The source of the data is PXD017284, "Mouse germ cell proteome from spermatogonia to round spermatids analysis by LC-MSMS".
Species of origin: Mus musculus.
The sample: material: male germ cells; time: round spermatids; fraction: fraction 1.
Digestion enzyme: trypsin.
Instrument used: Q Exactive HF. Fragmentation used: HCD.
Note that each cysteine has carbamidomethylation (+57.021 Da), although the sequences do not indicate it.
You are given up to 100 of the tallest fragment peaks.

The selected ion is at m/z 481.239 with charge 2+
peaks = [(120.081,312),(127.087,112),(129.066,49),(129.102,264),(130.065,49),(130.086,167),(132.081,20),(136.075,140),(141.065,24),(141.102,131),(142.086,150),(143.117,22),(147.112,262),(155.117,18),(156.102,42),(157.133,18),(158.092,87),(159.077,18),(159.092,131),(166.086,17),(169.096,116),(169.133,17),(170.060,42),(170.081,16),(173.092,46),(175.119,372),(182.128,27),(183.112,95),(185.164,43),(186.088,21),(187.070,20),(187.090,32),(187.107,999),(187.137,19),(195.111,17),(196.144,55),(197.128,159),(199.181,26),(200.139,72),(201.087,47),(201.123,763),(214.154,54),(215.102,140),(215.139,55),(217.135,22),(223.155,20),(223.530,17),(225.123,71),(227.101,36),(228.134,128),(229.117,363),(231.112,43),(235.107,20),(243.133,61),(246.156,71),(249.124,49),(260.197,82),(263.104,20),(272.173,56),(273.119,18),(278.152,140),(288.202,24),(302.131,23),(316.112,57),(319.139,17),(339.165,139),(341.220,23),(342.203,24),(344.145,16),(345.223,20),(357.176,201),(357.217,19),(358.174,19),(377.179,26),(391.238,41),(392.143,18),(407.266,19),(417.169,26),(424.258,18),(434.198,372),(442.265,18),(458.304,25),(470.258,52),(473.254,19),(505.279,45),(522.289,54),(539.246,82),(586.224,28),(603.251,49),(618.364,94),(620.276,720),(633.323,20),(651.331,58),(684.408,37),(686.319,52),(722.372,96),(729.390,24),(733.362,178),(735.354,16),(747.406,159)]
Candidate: DLIWGSDR (98%)
Molecular formula: C42H64N12O14 | Calculated monoisotopic mass: 960.4665 Da | Share of listed intensity explained: 34% | Bond coverage: 5 of 7 | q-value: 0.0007 | Protein's organism: Mus musculus | Precursor neutral mass: 960.463 Da | Stretches of unproven order: D1-L2, S6-D7
Peak annotations:
158.092	y1-NH3
159.092	W immonium
175.119	y1
201.123	a2
229.117	b2
273.119	y2-NH3
302.131	y5-NH3++
342.203	b3
358.174	y6-H2O++
377.179	y3
417.169	y4-NH3
434.198	y4
603.251	y5-NH3
620.276	y5
733.362	y6